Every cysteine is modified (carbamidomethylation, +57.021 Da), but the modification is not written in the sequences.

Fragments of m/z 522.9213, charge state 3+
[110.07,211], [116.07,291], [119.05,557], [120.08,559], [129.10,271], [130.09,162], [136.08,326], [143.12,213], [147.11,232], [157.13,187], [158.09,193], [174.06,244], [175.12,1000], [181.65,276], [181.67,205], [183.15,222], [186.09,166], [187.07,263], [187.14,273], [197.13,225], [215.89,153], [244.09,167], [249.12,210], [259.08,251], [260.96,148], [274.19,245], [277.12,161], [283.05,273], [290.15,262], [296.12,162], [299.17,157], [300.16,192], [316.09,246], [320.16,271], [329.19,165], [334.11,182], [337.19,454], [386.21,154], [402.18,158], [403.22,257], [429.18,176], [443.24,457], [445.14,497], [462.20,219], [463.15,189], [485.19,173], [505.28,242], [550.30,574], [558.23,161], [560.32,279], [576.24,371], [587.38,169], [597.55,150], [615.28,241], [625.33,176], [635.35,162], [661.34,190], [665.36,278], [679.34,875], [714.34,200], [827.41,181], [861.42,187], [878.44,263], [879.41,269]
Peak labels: b4-H2O = 445.14, y2 = 337.19, y1-H2O = 129.10, y2-NH3 = 320.16, y7 = 878.44, b2-H2O = 259.08, b3-H2O = 316.09, y1 = 147.11, int(GEL) = 300.16, b4 = 463.15, y7-NH3 = 861.42, b3 = 334.11, y1-NH3 = 130.09, y5 = 635.35, int(NAI) = 299.17
Candidate peptides:
* EM[Oxidation]GELLNENAIW[Trp->Kynurenin]K [90%]
Modifications: oxidation on M2 and oxidation to kynurenine on W12
Mass error: +1.6 ppm
Explained intensity: 22%
Backbone bonds with an ion: 6 of 12
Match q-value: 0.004
Taxon: Mycobacterium tuberculosis

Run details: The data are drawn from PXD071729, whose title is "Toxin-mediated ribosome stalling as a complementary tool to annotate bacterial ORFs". The sample material stems from Mycobacterium tuberculosis H37Rv. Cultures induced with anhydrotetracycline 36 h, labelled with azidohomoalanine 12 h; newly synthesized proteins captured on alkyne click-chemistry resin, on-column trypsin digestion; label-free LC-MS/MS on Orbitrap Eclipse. The protease used was trypsin. Analysis was carried out on Orbitrap Eclipse.